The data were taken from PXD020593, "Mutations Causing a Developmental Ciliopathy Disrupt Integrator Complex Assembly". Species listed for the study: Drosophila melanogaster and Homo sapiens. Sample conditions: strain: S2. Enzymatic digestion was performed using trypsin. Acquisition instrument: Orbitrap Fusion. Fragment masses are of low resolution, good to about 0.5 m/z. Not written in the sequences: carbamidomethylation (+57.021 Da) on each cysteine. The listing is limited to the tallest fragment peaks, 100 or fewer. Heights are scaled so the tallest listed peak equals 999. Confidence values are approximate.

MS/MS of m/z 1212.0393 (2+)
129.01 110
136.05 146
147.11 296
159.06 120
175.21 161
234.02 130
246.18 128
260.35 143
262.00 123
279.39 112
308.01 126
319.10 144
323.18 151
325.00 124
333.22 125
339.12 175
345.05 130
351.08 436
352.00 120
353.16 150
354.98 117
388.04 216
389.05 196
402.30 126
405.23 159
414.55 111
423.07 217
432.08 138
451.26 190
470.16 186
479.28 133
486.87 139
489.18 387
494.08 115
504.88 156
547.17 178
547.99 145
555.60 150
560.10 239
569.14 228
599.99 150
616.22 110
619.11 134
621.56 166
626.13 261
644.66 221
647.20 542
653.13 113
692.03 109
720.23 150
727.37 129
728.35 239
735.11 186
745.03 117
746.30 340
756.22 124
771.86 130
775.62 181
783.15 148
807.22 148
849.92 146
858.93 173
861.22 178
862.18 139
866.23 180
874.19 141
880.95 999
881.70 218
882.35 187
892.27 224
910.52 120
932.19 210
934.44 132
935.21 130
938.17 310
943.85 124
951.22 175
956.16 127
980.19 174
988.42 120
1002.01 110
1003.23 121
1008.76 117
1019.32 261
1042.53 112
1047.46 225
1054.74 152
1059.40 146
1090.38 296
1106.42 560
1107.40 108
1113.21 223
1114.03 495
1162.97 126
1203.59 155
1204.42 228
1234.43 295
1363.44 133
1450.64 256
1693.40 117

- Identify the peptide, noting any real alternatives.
  GFGSDQYFASEQSSADVSASLNR (confidence 99%)

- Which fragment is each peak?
  136.05 imm. Y | 234.02 a3 | 262.00 b3 | 489.18 y4 | 560.10 y5 | 647.20 y6 | 746.30 y7 | 861.22 y8 | 874.19 a8 | 956.16 b9-NH3 | 1019.32 y10 | 1106.42 y11 | 1107.40 y11 isotope | 1234.43 y12 | 1363.44 y13 | 1450.64 y14